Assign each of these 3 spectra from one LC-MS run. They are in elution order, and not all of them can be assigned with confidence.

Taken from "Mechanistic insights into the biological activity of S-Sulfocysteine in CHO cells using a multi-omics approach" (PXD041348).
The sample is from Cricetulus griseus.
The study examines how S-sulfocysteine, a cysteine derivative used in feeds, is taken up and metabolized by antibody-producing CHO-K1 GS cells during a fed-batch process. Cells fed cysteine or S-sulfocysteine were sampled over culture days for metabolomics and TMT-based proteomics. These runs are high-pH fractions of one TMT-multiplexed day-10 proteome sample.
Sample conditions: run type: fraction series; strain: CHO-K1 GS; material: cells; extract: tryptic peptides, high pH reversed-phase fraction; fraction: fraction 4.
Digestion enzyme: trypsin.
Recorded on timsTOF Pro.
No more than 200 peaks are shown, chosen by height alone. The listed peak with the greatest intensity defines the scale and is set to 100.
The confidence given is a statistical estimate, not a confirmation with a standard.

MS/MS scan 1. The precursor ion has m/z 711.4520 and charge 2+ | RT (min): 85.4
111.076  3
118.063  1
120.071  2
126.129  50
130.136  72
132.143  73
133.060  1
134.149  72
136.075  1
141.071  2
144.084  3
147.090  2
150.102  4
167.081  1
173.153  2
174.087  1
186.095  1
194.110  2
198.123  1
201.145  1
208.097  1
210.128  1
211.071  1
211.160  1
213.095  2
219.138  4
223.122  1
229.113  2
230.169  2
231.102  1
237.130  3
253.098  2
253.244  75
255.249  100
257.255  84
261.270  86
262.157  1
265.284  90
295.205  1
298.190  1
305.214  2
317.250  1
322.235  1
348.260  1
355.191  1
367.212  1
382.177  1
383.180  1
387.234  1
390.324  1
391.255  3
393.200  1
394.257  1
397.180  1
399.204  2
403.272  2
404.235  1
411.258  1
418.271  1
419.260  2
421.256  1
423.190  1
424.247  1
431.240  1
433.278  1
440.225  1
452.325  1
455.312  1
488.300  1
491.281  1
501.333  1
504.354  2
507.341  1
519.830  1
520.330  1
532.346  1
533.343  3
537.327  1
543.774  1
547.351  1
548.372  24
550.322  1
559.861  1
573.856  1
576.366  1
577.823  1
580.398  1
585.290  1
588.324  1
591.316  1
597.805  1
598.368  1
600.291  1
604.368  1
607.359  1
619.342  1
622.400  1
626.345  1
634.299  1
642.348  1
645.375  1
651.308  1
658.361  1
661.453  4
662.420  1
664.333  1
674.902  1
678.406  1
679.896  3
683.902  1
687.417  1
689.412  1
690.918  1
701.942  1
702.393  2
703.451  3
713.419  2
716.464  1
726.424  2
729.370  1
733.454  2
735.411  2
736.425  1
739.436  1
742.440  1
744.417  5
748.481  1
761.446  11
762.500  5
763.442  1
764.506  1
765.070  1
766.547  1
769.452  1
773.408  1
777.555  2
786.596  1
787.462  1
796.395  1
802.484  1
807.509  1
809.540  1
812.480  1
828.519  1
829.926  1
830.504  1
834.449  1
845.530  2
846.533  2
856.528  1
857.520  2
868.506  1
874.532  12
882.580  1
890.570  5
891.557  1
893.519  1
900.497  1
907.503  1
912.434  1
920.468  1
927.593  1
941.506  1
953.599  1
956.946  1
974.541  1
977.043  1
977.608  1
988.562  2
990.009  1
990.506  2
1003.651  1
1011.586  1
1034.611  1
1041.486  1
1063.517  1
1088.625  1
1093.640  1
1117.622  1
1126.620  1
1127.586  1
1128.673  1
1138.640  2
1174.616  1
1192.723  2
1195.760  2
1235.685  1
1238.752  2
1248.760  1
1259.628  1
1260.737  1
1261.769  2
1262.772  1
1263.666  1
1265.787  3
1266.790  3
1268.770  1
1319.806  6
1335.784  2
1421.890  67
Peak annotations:
y2+ 548.372
y3+ 661.453
y4+ 762.500
y5+ 890.570
y6+ 1003.651
b1+ 419.260
b2+ 532.346
b4+ 761.446
b5+ 874.532
b4-NH3+ 744.417
b5-H2O+ 856.528
b5-NH3+ 857.520
a1+ 391.255
a2+ 504.354
a4+ 733.454
a5+ 846.533
parent+ 1421.890
tag ion 305.214
reporter ion 126.129
reporter ion 130.136
reporter ion 132.143
reporter ion 134.149
Shortlist: {"[+304.2071]-NLQTLPK[+304.2071]": "55%"}

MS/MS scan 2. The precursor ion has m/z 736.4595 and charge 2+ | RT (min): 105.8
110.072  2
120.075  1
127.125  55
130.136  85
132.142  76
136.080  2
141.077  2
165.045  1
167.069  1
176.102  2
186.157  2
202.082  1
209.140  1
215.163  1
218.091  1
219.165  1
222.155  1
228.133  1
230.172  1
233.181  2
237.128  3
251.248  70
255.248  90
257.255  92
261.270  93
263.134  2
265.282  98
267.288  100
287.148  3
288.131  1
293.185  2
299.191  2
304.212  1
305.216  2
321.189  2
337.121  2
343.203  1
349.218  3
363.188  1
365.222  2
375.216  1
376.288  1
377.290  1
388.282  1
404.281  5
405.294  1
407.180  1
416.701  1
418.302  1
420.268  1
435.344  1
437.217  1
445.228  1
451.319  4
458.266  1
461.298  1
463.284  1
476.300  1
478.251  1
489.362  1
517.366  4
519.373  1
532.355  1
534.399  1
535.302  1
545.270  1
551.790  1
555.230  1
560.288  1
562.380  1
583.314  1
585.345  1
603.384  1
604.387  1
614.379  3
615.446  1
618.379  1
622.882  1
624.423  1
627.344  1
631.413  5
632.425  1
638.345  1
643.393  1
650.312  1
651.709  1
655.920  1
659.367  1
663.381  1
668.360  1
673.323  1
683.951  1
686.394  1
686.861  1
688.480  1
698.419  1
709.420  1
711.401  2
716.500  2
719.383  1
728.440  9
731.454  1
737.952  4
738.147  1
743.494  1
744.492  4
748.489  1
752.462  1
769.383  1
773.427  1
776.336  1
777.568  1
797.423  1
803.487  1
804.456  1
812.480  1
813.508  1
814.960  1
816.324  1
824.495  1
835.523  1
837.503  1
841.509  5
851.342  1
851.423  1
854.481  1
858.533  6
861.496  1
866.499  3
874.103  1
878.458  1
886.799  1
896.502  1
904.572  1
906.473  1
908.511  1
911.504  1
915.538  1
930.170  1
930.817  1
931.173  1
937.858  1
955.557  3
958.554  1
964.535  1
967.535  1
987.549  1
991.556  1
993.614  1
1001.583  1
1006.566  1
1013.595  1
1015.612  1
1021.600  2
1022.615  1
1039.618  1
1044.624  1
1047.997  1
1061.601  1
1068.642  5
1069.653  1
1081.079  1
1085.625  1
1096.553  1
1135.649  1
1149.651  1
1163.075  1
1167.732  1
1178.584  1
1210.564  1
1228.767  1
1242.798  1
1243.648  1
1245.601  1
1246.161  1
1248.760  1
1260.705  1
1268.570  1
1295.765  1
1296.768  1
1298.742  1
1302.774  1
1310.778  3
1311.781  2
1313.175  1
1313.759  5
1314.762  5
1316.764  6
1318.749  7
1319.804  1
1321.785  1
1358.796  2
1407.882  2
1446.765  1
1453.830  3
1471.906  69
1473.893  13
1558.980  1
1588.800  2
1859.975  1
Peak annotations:
y1+ 451.319
y2+ 614.379
y4+ 841.509
y5+ 955.557
y6+ 1068.642
b1+ 404.281
b2+ 517.366
b3+ 631.413
b4+ 744.492
b5+ 858.533
b6+ 1021.600
y3-NH3+ 711.401
y4-NH3+ 824.495
a1+ 376.288
a2+ 489.362
a4+ 716.500
parent+ 1471.906
tag ion 305.216
reporter ion 127.125
reporter ion 130.136
reporter ion 132.142
a1+ M+1 377.290
y6+ M+1 1069.653
Shortlist: {"[+304.2071]-VINLNYK[+304.2071]": "75%"}

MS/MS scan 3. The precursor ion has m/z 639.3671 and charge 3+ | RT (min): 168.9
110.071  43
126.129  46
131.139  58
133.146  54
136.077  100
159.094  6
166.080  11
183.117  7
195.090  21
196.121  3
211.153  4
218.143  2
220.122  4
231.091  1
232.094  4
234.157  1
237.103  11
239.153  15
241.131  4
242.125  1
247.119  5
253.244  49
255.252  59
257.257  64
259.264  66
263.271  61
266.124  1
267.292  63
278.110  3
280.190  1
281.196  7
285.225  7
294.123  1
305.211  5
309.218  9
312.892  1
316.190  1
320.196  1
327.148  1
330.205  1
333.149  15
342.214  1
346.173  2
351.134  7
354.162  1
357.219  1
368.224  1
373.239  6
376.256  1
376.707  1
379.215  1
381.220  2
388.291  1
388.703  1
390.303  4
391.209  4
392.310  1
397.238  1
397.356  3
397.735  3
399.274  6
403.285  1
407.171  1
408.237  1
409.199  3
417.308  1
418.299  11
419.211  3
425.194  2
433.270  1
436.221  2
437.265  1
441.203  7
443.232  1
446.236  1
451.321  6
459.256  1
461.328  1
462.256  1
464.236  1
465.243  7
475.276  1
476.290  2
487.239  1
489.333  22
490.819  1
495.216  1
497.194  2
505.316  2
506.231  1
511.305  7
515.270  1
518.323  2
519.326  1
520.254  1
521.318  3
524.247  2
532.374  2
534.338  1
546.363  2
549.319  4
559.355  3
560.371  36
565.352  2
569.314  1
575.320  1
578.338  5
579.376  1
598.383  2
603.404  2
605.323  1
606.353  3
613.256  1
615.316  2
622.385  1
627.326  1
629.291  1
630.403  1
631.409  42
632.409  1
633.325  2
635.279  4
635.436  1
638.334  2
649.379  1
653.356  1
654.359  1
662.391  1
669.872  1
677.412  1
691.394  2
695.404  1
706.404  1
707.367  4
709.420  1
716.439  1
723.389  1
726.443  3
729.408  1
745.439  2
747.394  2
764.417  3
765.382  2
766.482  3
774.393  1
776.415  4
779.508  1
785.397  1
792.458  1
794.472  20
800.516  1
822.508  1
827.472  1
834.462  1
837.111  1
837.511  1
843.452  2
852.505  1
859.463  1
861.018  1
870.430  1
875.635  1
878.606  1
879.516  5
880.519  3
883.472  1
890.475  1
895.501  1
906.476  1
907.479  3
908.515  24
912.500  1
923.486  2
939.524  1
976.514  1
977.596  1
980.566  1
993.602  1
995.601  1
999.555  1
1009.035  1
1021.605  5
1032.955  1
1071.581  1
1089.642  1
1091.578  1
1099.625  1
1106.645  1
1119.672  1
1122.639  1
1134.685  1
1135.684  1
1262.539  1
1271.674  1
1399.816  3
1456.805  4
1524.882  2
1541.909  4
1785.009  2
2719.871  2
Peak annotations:
y8+ 895.501
y10+ 1122.639
b1+ 418.299
b2+ 489.333
b3+ 560.371
b4+ 631.409
b5+ 794.472
b6+ 908.515
b7+ 1021.605
b8+ 1134.685
b10+ 1399.816
b11+ 1456.805
b14+ 1785.009
y7-H2O+ 764.417
y7-NH3+ 765.382
y12-H2O++ 669.872
b10-H2O++ 691.394
b13-NH3++ 827.472
a1+ 390.303
a3+ 532.374
a5+ 766.482
a6+ 880.519
a7+ 993.602
imm(H) 110.071
imm(Y) 136.077
reporter ion 126.129
reporter ion 131.139
reporter ion 133.146
b4+ M+1 632.409
Shortlist: {"[+304.2071]-LAAAYNLLQHGITNL": "99%"}